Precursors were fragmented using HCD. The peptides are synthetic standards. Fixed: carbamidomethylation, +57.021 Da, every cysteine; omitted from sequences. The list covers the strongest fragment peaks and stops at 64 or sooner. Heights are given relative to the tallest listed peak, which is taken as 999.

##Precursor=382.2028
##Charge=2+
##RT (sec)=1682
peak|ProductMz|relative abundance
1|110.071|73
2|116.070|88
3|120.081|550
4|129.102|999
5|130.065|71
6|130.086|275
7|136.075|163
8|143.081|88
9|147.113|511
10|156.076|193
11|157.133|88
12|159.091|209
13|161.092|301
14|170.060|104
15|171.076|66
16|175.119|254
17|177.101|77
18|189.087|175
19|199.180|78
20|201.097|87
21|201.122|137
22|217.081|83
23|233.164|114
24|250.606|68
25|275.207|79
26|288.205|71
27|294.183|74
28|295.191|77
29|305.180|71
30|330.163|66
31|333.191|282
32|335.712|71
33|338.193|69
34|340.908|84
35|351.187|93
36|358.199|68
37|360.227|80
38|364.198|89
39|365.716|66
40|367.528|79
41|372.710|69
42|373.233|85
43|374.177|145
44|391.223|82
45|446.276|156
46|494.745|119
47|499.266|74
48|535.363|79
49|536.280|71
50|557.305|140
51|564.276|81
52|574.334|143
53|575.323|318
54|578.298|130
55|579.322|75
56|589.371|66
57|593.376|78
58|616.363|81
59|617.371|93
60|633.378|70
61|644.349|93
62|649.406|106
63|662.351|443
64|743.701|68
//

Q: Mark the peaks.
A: 129.10 [y1-H2O]; 147.11 [y1]; 662.35 [y5]; 575.32 [y4]; 161.09 [a2]; 333.19 [y2]; 130.09 [y1-NH3]; 159.09 [immonium W]; 189.09 [b2]; 446.28 [y3]; 557.31 [y4-H2O]; 171.08 [b2-H2O]; 330.16 [SEL internal]

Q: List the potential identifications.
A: TSELWK [99%]

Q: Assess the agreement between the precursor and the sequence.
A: Theory gives m/z 382.2029; the error is then -0.2 ppm.

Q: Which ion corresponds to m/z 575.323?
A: The ion observed at m/z 575.323 is y4. It represents the last 4 residues (ELWK), charge 1+.

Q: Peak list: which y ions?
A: y1, y2, y3, y4 and y5.

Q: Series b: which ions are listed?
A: b2.